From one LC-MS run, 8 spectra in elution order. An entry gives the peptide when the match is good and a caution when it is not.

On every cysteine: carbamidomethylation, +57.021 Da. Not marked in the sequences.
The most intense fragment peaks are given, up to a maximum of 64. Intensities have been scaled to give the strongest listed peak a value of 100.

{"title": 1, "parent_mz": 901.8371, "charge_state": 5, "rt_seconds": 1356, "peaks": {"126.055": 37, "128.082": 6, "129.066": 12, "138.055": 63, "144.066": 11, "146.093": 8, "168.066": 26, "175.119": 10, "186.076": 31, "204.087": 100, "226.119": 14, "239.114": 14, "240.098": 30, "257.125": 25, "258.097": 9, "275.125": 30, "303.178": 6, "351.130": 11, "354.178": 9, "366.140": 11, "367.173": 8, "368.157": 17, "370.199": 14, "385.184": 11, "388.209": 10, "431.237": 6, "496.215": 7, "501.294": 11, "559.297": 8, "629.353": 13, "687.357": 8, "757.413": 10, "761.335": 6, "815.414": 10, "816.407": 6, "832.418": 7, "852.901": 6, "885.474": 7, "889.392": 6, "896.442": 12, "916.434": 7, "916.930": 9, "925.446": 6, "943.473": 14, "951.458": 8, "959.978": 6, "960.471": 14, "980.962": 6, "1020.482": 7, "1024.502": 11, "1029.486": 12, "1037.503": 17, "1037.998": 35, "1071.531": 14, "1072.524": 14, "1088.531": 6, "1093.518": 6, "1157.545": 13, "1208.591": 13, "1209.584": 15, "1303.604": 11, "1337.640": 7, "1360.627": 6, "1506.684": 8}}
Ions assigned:
m/z 175.12: y1
m/z 303.18: y2
m/z 431.24: y3
m/z 559.30: y4
m/z 687.36: y5
m/z 815.41: y6
m/z 943.47: y7
m/z 1071.53: y8
m/z 1208.59: y9
m/z 1037.50: y16 2+
m/z 275.13: b2
m/z 388.21: b3
m/z 501.29: b4
m/z 629.35: b5
m/z 757.41: b6
m/z 885.47: b7
m/z 896.44: b14 2+
m/z 960.47: b15 2+
m/z 1024.50: b16 2+
m/z 1088.53: b17 2+
m/z 916.43: y14-NH3 2+
m/z 370.20: b3-H2O
m/z 951.46: b15-H2O 2+
m/z 354.18: internal QQP
m/z 385.18: internal QQQ
m/z 916.93: y14-NH3 2+ isotope
m/z 1038.00: y16 2+ isotope
m/z 1209.58: y9 isotope
Putative IDs: {"HHLLQQQQQQQ[+0.9840]HQQQQQQQPQQQQQQHQQQQQQQR": "less likely, 20%", "HHLLQQQQQQ[+0.9840]QHQQQQQQQPQQQQQQHQQQQQQQR": "less likely, 20%", "HHLLQQQQQ[+0.9840]QQHQQQQQQQPQQQQQQHQQQQQQQR": "less likely, 20%", "HHLLQQQQQQQHQ[+0.9840]QQQQQQPQQQQQQHQQQQQQQR": "less likely, 15%", "another sequence or form": "less likely, 25%"}
The peaks do not settle the modification site.

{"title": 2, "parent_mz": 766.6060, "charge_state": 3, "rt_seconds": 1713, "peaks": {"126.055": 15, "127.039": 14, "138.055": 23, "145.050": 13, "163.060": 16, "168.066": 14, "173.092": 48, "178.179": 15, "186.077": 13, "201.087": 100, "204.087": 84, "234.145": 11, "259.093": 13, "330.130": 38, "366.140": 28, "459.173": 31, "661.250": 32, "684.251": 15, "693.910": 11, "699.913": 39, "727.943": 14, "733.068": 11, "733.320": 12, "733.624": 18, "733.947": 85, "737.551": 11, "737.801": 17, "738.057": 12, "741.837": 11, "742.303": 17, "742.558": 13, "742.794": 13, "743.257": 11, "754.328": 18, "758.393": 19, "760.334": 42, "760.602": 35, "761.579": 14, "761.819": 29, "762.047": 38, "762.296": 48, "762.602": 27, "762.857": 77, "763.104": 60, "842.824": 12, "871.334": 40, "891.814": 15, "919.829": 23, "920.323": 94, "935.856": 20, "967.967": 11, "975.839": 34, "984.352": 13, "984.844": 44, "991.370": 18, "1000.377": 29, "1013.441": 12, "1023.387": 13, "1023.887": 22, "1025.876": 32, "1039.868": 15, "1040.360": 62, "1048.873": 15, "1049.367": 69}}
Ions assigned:
m/z 891.81: y15 2+
m/z 920.32: y16 2+
m/z 984.84: y17 2+
m/z 1049.37: y18 2+
m/z 699.91: y18 3+
m/z 201.09: b2
m/z 330.13: b3
m/z 459.17: b4
m/z 842.82: y15-H3PO4 2+
m/z 871.33: y16-H3PO4 2+
m/z 935.86: y17-H3PO4 2+
m/z 975.84: y17-H2O 2+
m/z 1000.38: y18-H3PO4 2+
m/z 1040.36: y18-H2O 2+
m/z 173.09: a2
m/z 733.95: prec-H3PO4 3+
m/z 760.60: prec-H2O 3+
m/z 259.09: internal EE
Putative IDs: {"AEEEGGSEEEGSDRS[+79.9663]PQ[+0.9840]ES[+79.9663]K": "less likely, 25%", "another sequence or form": "more likely than not, 75%"}

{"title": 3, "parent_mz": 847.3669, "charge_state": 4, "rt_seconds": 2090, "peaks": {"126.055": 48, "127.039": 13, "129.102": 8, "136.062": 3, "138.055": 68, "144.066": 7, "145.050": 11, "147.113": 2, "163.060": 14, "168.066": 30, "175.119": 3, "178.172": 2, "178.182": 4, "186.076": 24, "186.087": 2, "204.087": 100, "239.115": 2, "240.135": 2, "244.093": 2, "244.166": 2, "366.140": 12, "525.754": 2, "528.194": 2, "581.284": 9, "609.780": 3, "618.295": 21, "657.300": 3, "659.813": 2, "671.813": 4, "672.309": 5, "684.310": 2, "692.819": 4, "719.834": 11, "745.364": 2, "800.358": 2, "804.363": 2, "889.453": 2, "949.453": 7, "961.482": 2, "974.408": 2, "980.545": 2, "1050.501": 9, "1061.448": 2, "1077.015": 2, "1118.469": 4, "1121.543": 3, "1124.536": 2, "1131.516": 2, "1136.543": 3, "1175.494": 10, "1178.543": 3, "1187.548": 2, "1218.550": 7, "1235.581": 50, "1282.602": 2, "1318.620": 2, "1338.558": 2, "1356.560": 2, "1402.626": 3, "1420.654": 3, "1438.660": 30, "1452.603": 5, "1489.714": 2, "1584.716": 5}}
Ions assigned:
m/z 175.12: y1
m/z 800.36: y8
m/z 974.41: y10
m/z 1061.45: y11
m/z 1118.47: y12
m/z 1175.49: y13
m/z 1338.56: y14
m/z 1452.60: y16
Putative IDs: {"S[+79.9663]SGPYGGGGQYFAKPRNQGGYGGSSSSSSYGSGR with an M+2 precursor": "less likely, 15%", "SSGPY[+79.9663]GGGGQYFAKPRNQGGYGGSSSSSSYGSGR with an M+2 precursor": "less likely, 15%", "SSGPYGGGGQY[+79.9663]FAKPRNQGGYGGSSSSSSYGSGR with an M+2 precursor": "less likely, 15%", "SS[+79.9663]GPYGGGGQYFAKPRNQGGYGGSSSSSSYGSGR with an M+2 precursor": "less likely, 5%", "another sequence or form": "about even, 50%"}
The peaks do not settle the modification site.

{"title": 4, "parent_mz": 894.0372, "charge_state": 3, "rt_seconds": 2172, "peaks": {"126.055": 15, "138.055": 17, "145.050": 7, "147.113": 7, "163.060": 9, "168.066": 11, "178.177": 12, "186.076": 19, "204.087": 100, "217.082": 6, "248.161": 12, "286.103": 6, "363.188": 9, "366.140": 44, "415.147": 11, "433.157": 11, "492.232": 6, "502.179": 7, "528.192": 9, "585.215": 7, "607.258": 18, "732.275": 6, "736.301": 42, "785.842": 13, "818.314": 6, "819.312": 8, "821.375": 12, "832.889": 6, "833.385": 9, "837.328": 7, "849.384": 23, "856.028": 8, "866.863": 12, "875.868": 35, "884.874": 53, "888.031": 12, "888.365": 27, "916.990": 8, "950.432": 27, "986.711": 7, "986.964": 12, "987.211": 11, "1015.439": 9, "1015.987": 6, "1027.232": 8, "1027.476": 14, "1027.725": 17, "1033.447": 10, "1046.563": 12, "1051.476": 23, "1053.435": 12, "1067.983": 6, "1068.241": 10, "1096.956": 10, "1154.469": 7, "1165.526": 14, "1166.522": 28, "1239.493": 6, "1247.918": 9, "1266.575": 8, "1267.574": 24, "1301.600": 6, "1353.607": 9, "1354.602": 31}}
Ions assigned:
m/z 147.11: y1
m/z 1053.44: y18 2+
m/z 1096.96: y19 2+
m/z 1154.47: y20 2+
m/z 888.03: prec-H2O 3+
m/z 888.37: prec-NH3 3+
Putative IDs: {"N[+0.9840]GSLDSPGKQDAEDEEDEEDEKDK": "about even, 55%", "another sequence or form": "about even, 45%"}

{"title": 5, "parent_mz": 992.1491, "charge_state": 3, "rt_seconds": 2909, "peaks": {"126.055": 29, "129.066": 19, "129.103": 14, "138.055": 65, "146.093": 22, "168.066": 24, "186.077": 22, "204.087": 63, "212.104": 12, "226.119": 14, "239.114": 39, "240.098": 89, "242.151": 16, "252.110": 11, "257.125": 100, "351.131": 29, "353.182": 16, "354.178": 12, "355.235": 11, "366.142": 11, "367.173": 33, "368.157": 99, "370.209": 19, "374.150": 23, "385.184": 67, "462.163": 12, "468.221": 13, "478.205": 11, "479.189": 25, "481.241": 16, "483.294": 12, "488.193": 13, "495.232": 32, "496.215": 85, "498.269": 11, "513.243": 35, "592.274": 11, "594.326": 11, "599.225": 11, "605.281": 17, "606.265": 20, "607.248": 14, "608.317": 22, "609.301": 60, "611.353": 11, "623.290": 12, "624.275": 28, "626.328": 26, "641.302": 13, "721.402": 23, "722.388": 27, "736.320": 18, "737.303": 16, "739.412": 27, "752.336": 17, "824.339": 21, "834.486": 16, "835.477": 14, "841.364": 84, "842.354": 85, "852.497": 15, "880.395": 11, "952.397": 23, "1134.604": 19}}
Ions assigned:
m/z 374.15: y3
m/z 488.19: y4
m/z 841.36: y7
m/z 257.13: b2
m/z 385.18: b3
m/z 513.24: b4
m/z 626.33: b5
m/z 739.41: b6
m/z 852.50: b7
m/z 599.23: y5-NH3
m/z 824.34: y7-NH3
m/z 952.40: y8-NH3
m/z 239.11: b2-H2O
m/z 240.10: b2-NH3
m/z 367.17: b3-H2O
m/z 368.16: b3-NH3
m/z 495.23: b4-H2O
m/z 496.22: b4-NH3
m/z 608.32: b5-H2O
m/z 609.30: b5-NH3
m/z 721.40: b6-H2O
m/z 722.39: b6-NH3
m/z 834.49: b7-H2O
m/z 835.48: b7-NH3
m/z 226.12: internal QP
m/z 242.15: internal QL
m/z 252.11: internal NH
m/z 354.18: internal QQP
m/z 355.24: internal QLL
m/z 370.21: internal QQL
m/z 468.22: internal PQQN
m/z 483.29: internal QQLL
m/z 498.27: internal QQQL
m/z 605.28: internal PQQNH
m/z 736.32: internal PQQNHM
Putative IDs: {"QQQQLLIQQQQQQ[+0.9840]QQQQPQQNHMS": "less likely, 10%", "QQQQLLIQQQQQQQ[+0.9840]QQQPQQNHMS": "less likely, 10%", "QQQQLLIQQQQQQQQ[+0.9840]QQPQQNHMS": "less likely, 10%", "QQQQLLIQQQQQ[+0.9840]QQQQQPQQNHMS": "less likely, 10%", "another sequence or form": "about even, 60%"}
The peaks do not settle the modification site.

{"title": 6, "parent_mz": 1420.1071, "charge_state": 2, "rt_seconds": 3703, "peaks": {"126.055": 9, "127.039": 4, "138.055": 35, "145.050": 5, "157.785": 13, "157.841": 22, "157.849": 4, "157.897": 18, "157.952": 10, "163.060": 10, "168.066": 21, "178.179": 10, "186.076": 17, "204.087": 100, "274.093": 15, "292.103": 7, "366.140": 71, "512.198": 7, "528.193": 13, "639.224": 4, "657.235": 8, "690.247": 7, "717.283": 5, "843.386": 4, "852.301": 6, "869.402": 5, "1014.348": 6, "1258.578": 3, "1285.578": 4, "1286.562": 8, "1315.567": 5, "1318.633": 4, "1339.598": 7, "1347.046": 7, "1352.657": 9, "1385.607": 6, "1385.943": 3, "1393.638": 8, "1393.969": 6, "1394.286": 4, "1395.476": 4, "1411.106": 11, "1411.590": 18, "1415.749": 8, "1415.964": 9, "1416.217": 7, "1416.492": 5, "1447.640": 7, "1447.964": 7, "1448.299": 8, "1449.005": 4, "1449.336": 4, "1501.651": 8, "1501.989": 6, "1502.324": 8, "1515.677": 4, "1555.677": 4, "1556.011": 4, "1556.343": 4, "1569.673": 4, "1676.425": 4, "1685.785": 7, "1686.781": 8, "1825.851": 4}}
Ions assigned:
m/z 869.40: y8
m/z 1315.57: y12
m/z 717.28: b5
m/z 1347.05: b23 2+
m/z 1411.11: prec-H2O 2+
m/z 1411.59: prec-NH3 2+
Putative IDs: {"HMWFDNQIHEADTTEDQSGTSFDK": "about even, 60%", "another sequence or form": "about even, 40%"}

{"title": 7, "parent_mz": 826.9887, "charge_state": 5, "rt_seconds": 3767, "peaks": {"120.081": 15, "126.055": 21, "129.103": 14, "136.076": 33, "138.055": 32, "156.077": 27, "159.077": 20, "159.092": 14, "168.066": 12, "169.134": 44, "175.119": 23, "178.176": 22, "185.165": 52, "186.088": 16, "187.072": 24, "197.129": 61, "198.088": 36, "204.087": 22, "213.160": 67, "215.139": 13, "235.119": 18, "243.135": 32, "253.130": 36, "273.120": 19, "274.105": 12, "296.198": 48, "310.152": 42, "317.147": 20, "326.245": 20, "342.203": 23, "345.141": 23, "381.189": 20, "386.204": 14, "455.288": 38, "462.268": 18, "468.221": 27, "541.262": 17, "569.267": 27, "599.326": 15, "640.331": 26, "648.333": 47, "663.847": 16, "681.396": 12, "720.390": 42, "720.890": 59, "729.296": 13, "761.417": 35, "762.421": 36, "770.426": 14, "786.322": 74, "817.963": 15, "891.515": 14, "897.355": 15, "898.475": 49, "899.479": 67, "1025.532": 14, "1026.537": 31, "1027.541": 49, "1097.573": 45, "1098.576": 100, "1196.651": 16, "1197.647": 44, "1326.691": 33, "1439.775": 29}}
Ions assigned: nothing assigned
Putative IDs: no reliable match

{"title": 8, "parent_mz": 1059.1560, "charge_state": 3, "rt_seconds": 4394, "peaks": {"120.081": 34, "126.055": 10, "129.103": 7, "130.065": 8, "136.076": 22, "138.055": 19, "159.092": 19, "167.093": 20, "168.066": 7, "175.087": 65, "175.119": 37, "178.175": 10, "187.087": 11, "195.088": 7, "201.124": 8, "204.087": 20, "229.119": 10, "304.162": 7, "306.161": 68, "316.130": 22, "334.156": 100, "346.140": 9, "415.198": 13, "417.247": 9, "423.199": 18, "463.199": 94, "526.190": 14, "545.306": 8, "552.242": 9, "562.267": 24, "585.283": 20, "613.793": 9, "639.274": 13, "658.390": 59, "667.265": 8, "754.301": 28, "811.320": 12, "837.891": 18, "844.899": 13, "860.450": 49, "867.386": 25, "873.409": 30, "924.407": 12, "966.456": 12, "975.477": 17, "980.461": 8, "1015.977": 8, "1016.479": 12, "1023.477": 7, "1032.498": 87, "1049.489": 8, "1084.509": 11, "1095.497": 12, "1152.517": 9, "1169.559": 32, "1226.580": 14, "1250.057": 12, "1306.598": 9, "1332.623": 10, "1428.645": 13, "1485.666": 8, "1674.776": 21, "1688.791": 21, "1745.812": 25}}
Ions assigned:
m/z 175.12: y1
m/z 304.16: y2
m/z 417.25: y3
m/z 545.31: y4
m/z 658.39: y5
m/z 334.16: b2
m/z 463.20: b3
m/z 562.27: b4
m/z 1428.65: b12
m/z 1049.49: y9-H2O
m/z 306.16: a2
m/z 415.20: internal WEV
m/z 423.20: internal HGID
m/z 120.08: imm(F)
m/z 136.08: imm(Y)
m/z 159.09: imm(W)
Putative IDs: {"FWEVISDEHGIDIAGNYCGNAS[+79.9663]LQLER with an M+2 precursor": "about even, 50%", "FWEVISDEHGIDIAGNY[+79.9663]CGNASLQLER with an M+2 precursor": "less likely, 35%"}
The peaks do not settle the modification site.

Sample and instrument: Sample details: organism: Mus musculus; material: brain; treatment: untreated; extract: MAX glycopeptide enrichment. Enzyme: trypsin. Precursors were fragmented using HCD; instrument: Orbitrap Fusion Lumos.